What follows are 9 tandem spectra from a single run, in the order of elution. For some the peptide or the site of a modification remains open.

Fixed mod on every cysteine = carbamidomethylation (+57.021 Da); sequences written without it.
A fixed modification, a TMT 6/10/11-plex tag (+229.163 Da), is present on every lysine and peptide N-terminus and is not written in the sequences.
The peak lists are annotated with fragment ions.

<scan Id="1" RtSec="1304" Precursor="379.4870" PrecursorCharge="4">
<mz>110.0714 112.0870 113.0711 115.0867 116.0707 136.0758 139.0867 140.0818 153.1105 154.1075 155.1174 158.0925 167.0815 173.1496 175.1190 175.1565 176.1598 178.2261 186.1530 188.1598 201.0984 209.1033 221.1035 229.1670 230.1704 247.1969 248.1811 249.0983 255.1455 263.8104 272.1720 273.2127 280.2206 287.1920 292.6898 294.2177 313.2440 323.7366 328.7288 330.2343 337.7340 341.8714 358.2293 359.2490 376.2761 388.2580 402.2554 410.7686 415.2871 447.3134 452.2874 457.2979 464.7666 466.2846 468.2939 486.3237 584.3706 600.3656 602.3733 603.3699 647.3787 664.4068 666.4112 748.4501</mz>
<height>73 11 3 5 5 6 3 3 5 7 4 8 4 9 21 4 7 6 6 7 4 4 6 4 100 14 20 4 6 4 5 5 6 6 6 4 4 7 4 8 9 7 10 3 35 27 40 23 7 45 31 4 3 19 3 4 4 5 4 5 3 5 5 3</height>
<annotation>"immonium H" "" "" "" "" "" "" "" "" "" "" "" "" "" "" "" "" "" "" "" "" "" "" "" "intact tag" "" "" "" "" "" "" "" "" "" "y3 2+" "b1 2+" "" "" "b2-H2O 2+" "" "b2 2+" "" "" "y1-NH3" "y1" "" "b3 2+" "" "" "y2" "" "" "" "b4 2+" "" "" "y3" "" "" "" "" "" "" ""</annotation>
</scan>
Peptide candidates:
#1 KSEQHAK - secure
Monoisotopic mass: 1513.9185 Da
Share of listed intensity explained: 47%
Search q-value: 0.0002

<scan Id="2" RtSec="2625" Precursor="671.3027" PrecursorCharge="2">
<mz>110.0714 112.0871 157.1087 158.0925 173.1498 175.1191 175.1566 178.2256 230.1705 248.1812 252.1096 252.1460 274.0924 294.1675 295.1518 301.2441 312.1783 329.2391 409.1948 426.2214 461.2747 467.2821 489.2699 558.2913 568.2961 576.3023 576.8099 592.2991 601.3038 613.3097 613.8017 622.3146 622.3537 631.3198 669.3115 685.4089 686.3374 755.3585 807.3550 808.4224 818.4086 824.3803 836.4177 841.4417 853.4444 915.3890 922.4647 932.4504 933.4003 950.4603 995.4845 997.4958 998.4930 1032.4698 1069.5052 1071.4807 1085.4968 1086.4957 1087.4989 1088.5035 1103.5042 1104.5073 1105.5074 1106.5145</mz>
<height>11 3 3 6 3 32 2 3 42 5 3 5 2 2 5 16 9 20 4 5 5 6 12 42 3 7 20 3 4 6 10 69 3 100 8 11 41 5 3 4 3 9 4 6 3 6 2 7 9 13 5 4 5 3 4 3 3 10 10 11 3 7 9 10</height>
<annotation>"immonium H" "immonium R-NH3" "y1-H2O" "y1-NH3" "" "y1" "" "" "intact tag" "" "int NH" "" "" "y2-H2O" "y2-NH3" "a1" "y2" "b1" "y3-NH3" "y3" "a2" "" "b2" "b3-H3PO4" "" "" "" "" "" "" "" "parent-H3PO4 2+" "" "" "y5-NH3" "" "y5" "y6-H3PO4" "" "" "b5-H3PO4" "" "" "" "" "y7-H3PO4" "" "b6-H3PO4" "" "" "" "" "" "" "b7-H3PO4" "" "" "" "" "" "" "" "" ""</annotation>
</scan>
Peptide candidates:
#1 VCS[Phospho]PYNHR - secure
Monoisotopic mass: 1340.5900 Da
Share of listed intensity explained: 52%
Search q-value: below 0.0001

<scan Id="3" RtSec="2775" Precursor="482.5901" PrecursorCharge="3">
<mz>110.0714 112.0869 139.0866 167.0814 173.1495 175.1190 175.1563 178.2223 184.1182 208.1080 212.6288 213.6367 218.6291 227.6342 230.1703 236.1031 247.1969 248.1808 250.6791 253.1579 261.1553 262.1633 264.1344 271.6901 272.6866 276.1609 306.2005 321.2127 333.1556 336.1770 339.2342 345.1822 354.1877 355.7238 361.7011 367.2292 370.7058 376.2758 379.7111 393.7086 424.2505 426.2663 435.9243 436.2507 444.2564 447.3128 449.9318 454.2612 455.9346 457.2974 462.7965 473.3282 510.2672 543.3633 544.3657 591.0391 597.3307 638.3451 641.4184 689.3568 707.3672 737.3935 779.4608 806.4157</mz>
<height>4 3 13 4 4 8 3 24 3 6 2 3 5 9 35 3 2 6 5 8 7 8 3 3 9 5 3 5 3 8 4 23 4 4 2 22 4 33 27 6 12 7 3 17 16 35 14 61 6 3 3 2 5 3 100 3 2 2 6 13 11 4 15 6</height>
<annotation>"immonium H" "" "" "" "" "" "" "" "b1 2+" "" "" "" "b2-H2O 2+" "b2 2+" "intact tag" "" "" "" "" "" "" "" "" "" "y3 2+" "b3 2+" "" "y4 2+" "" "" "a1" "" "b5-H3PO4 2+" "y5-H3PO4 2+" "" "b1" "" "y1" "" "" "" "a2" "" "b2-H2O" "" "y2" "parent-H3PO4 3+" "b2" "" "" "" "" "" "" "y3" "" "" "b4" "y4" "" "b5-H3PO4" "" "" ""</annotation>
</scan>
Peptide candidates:
#1 HSPSS[Phospho]PPAK - secure
Monoisotopic mass: 1444.7481 Da
Share of listed intensity explained: 58%
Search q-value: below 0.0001

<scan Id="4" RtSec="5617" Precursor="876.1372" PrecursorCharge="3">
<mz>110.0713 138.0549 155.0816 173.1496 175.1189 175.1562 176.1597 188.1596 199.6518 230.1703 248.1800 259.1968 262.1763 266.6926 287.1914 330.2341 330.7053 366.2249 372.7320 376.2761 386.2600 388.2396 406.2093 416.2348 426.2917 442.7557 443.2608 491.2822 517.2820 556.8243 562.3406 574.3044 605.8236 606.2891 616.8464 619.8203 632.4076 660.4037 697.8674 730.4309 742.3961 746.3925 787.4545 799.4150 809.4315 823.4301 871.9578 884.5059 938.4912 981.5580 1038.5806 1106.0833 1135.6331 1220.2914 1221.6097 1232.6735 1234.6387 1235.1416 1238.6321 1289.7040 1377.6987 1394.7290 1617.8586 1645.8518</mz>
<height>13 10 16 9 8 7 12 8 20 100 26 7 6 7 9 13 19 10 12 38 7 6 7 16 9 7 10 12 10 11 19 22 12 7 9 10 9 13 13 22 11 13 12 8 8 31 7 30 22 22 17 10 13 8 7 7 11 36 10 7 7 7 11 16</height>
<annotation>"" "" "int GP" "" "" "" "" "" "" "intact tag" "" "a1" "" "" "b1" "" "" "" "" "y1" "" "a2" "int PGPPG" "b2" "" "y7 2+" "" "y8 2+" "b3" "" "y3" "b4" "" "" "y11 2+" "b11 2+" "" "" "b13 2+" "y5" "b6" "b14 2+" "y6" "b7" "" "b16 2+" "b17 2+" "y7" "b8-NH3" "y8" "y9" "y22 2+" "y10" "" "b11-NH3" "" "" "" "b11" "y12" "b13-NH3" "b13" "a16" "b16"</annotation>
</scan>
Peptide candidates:
#1 GETGPAGRPGEVGPPGPPGPAGEK - secure
Monoisotopic mass: 2625.3917 Da
Share of listed intensity explained: 64%
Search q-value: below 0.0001

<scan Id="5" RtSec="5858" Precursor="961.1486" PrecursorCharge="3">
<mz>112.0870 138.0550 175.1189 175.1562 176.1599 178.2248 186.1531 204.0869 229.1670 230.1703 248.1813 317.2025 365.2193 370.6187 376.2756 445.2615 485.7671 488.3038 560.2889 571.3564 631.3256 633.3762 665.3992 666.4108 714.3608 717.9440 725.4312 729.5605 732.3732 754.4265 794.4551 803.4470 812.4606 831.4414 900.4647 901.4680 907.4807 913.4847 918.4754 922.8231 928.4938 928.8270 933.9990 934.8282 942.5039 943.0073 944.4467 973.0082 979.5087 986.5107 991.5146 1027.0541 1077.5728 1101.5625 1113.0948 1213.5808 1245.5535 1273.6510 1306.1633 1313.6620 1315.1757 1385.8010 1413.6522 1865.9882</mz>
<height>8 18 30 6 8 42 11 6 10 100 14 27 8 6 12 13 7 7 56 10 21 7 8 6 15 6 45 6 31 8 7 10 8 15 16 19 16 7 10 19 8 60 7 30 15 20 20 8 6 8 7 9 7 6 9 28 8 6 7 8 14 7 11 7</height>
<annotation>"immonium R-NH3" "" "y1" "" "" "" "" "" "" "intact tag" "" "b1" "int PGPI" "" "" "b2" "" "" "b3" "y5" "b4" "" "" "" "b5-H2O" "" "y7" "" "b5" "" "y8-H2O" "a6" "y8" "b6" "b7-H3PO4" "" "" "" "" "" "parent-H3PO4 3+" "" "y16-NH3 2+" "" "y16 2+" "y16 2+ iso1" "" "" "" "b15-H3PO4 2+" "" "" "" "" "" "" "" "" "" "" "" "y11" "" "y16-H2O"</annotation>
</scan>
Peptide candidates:
#1 SQDATVS[Phospho]PGSEQSEKSPGPIVSR - probable
#2 SQDATVSPGS[Phospho]EQSEKSPGPIVSR - outside chance
Monoisotopic mass: 2880.4272 Da
Share of listed intensity explained: 49%

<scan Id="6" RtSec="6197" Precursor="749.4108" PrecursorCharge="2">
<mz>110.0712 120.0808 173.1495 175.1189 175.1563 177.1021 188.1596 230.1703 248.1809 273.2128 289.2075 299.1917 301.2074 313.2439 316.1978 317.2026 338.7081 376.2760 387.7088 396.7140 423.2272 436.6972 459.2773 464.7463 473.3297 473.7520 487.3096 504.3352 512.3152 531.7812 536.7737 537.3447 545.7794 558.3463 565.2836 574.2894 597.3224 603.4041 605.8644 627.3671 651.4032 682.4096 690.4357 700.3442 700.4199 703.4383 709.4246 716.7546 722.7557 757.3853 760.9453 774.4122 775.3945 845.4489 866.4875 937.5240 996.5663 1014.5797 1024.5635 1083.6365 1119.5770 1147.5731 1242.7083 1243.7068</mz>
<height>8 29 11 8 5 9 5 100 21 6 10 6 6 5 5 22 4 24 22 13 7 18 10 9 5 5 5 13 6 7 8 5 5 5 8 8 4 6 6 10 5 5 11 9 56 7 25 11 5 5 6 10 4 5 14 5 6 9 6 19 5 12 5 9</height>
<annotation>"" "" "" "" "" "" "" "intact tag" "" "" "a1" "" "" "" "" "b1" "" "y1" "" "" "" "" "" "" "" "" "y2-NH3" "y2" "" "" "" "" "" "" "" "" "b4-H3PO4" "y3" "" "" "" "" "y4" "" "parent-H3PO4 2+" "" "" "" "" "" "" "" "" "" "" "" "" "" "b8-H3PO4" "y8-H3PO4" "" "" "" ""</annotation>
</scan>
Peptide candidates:
#1 SPS[Phospho]NISVQK - probable
Monoisotopic mass: 1496.8006 Da
Share of listed intensity explained: 38%
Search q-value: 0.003

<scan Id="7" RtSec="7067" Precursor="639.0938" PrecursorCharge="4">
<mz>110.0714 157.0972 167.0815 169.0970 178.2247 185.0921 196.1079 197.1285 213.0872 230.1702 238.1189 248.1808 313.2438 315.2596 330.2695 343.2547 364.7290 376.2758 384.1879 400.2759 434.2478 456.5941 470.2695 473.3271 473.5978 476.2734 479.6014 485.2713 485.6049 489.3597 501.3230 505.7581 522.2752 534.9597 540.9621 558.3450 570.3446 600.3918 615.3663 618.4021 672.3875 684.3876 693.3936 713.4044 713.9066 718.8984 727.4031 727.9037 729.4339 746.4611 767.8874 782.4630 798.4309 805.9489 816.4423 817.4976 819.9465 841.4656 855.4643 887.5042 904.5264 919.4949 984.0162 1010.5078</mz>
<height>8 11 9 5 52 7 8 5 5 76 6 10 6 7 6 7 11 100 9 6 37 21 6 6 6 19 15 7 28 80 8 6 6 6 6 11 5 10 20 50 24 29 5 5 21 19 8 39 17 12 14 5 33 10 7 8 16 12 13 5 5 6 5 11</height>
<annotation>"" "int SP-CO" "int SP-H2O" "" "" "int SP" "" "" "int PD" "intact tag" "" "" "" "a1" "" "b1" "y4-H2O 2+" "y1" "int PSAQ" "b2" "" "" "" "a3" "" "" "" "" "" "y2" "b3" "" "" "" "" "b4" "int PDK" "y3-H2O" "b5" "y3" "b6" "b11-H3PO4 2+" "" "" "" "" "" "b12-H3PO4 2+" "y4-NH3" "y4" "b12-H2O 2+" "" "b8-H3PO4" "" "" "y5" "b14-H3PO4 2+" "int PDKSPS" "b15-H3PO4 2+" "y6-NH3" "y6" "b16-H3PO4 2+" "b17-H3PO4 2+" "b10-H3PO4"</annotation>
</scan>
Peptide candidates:
#1 LGTGGGGS[Phospho]PDKSPSAQELK - favoured
#2 LGTGGGGSPDKS[Phospho]PSAQELK - outside chance

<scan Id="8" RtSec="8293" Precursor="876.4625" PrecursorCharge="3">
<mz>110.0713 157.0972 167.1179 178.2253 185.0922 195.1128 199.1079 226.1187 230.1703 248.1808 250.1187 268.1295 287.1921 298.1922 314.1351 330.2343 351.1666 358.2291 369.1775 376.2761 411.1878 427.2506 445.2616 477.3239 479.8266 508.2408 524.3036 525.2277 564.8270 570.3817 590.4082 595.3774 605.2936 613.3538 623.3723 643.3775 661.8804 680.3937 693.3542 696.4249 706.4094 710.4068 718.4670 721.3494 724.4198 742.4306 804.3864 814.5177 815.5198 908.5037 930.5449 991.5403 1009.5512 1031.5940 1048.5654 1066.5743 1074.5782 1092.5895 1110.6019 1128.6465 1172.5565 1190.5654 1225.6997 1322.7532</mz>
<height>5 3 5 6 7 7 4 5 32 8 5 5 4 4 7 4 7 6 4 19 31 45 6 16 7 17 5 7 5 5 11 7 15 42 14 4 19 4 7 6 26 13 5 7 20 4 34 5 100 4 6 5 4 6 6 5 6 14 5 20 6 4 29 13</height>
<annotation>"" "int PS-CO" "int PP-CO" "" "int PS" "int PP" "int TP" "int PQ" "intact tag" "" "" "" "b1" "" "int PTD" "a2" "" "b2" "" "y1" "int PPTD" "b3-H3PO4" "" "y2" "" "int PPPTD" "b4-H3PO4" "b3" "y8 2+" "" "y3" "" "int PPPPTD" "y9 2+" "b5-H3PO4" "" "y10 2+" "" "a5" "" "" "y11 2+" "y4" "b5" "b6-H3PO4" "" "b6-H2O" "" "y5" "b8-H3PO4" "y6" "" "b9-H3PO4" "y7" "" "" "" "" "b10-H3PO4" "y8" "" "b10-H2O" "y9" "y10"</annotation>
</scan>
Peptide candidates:
#1 GAS[Phospho]PVTPSTTPPPPTDPQLTK - secure
Monoisotopic mass: 2626.3661 Da
Share of listed intensity explained: 79%
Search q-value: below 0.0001

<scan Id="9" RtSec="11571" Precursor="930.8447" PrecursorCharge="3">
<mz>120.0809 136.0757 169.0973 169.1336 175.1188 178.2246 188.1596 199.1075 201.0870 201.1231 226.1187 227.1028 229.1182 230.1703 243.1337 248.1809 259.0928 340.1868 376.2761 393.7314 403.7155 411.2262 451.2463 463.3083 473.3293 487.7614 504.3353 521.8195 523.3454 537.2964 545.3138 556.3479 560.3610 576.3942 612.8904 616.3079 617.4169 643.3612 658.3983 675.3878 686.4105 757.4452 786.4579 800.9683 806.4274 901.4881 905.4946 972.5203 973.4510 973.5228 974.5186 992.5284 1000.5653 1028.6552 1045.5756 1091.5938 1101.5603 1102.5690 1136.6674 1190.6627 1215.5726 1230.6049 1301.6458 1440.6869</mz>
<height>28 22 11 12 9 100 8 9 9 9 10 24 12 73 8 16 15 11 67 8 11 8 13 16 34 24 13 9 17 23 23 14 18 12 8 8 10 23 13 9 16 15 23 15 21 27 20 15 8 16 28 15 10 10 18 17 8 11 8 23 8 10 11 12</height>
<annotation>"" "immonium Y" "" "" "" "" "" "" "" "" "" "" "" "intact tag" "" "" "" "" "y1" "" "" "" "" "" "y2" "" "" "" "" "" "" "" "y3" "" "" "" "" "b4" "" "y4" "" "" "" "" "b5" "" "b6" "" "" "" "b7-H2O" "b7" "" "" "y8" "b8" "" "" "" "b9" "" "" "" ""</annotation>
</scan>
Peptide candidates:
#1 DLGQYVSVVVLDEVGLAEDSPK - secure
Monoisotopic mass: 2789.5104 Da
Share of listed intensity explained: 34%
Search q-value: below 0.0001

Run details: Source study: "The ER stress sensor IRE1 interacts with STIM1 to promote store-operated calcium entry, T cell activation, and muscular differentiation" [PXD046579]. Species sampled: Mus musculus. Phosphoproteomic comparison of IRE1 knockout mouse embryonic fibroblasts with knockout cells re-expressing HA-tagged IRE1, grown in 25 mM glucose medium. Biological replicates of both genotypes were TMT-labelled, pooled and analysed in a single multiplexed run after phosphopeptide enrichment. Experimental condition: strain: mouse embryonic fibroblasts; material: cells; medium: 25 mM glucose medium; extract: Fe-NTA phosphopeptide enrichment; mixed genotypes: IRE1 knockout and IRE1 knockout with IRE1-HA re-expression. Enzyme used for proteolysis: trypsin. MS instrument: Orbitrap Fusion Lumos | fragmentation: HCD.